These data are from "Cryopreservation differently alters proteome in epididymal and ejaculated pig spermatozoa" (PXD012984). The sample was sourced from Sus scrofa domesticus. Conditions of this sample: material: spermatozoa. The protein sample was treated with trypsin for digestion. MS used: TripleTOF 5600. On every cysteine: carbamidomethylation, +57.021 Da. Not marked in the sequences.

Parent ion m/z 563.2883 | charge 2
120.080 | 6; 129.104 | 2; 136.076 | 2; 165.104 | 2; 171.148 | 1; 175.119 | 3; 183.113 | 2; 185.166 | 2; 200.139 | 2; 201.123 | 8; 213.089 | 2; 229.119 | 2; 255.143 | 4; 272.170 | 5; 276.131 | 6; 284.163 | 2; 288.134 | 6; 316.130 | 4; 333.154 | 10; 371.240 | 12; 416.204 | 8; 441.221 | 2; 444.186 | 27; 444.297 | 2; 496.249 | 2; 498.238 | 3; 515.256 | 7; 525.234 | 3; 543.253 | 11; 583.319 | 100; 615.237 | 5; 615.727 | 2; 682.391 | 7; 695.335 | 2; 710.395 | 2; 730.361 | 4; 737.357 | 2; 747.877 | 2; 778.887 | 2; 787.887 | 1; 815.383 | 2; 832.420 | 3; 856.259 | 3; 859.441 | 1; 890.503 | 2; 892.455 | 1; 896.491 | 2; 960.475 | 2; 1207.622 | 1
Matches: {"[Gln->pyro-Glu]-QGFQVPDVPR": "high, 99%"}
Precursor error: +0.5 ppm; Intensity explained: 72%; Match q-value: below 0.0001; Measured neutral mass: 1124.562 Da; Residues whose order the peaks leave open: Q1-F3, P6-D7
Peaks accounted for: [(120.080, "Imm-F"), (175.119, "y1"), (213.089, "int. PD"), (255.143, "y2-NH3"), (272.170, "y2"), (276.131, "int. FQ"), (288.134, "a3"), (316.130, "b3"), (333.154, "int. GFQ"), (371.240, "y3"), (444.186, "b4"), (515.256, "a5"), (543.253, "b5"), (583.319, "y5"), (682.391, "y6")]